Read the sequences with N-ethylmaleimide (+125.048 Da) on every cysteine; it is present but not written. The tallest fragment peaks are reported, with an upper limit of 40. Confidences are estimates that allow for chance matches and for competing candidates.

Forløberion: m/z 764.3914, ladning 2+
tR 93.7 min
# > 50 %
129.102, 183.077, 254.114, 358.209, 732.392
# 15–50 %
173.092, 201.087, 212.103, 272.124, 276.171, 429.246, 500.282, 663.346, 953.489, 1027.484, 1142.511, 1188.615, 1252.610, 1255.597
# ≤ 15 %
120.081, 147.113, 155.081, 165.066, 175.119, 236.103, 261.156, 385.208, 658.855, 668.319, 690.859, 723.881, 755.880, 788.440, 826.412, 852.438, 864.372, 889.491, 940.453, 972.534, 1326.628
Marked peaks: precursor-CH4SO²⁺ (732.39), y11 (1252.61), b11-H2O (1188.62), b2 (276.17), y8 (953.49), precursor-NH3²⁺ (755.88), y12²⁺ (690.86), y8-CH4SO (889.49), y1 (175.12), y5 (668.32), y7-CH4SO (788.44), imm. F (120.08), y12-CH4SO²⁺ (658.86), y7 (852.44)
Best match: FKGNQTALAQFM(+15.99)R
Reliability: high, 99%
Lower-ranked matches: -
Theoretical neutral mass: 1526.7664 Da
Mass error: +1.2 ppm
Protein: Nuclear pore complex protein Nup133 (Nup133, Q9VCW3)
Residues: 963-975
Organism: Drosophila melanogaster
Residues whose order the peaks leave open: G3-Q5, A7-L8, A9-M12

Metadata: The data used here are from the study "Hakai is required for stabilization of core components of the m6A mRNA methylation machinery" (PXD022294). The material is from Drosophila melanogaster. Sample details: strain: S2R+; material: cells; genotype: control knockdown (lacZ dsRNA). Cleavage enzyme: trypsin. Which instrument and fragmentation? Q Exactive Plus and HCD.